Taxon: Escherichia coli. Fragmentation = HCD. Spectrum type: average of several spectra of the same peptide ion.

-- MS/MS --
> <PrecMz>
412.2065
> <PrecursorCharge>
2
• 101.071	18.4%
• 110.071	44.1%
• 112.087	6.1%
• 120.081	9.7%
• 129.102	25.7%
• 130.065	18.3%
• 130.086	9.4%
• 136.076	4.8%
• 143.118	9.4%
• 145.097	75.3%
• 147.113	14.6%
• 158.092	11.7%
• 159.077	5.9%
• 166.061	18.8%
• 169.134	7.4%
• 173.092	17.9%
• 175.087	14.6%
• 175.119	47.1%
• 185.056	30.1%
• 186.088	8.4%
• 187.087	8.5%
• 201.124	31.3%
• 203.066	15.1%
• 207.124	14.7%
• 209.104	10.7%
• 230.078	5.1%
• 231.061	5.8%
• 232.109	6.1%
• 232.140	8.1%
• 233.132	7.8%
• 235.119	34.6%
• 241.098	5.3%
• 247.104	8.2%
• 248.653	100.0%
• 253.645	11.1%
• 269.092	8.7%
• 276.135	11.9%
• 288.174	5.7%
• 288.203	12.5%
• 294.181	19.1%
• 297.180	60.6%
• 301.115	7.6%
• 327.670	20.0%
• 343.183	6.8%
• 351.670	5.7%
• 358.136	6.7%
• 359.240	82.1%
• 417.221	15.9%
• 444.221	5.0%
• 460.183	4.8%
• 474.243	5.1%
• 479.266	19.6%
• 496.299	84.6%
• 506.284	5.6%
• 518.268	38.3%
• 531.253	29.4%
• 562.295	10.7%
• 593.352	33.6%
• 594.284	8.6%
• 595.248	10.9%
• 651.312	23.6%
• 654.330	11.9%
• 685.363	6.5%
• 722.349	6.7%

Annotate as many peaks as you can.
175.119 y(1) +R, 288.203 y(2) +L, 359.240 y(3) +A, 496.299 y(4) +H, 248.653 y(4)++, 593.352 y(5) +P, 297.180 y(5)++, 231.061 b(2) +DD, 158.092 y(1)-NH3, 203.066 a(2), 207.124 internal PH-CO, 209.104 internal HA, 235.119 internal PH, 110.071 imm(H), 112.087 imm(R-NH3)

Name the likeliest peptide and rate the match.
DDPHALR, firm, 98%

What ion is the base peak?
That's y(4)++ at m/z 248.653, in other words the last 4 residues (HALR), charge 2+.

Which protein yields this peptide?
Molybdopterin molybdenumtransferase (moeA, P12281), residues 228 to 234.